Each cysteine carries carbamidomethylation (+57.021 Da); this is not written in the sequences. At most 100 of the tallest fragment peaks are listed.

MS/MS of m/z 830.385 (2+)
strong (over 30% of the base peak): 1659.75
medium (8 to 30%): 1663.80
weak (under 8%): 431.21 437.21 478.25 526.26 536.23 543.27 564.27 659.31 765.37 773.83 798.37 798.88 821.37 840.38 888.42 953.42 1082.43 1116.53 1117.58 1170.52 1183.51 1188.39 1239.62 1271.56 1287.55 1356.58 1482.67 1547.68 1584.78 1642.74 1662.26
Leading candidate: IPYGFENM(+15.99)QSSSQR
Confidence in the match: 90%
Modified residues: oxidation on M8
Share of listed intensity explained: 10%
Bonds covered: 6 of 13
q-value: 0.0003
Observed mass: 1658.755 Da
Order taken from the database: P2-F5, M8-Q9, S11-R14
Ions assigned: 564.27 -> y5 | 953.42 -> y8 | 1082.43 -> y9 | 773.83 -> y13^2+ | 821.37 -> b7 | 1183.51 -> b10 | 798.37 -> precursor-CH4SO^2+

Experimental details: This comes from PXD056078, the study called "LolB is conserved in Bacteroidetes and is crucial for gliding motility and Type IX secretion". Species: Flavobacterium johnsoniae. The protease here was trypsin. Data were collected on timsTOF Pro.